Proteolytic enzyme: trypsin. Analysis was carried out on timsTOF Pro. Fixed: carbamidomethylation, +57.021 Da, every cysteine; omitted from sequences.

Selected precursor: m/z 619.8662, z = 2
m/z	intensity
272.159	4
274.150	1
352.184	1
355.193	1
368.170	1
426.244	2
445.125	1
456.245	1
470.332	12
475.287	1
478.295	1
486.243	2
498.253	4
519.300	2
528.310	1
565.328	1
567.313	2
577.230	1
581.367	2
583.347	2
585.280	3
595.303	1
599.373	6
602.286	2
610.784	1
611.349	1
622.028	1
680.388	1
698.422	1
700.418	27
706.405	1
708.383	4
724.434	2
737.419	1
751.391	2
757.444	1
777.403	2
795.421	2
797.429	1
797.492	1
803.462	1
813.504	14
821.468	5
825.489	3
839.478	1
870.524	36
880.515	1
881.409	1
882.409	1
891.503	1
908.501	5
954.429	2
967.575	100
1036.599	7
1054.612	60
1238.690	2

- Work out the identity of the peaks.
  b3+ 272.159; internal-ISPG 355.193; y4+ 470.332; y9-H2O++ 475.287; internal-PGLTE 498.253; y10-NH3++ 519.300; y5-H2O+ 581.367; internal-PGLTEP 595.303; y5+ 599.373; precursor-NH3++ 611.349; y6+ 700.418; b8-H2O+ 751.391; y7+ 813.504; y8+ 870.524; y9+ 967.575; y10-H2O+ 1036.599; y10+ 1054.612

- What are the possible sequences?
  AISPGLTEPLLK (99%)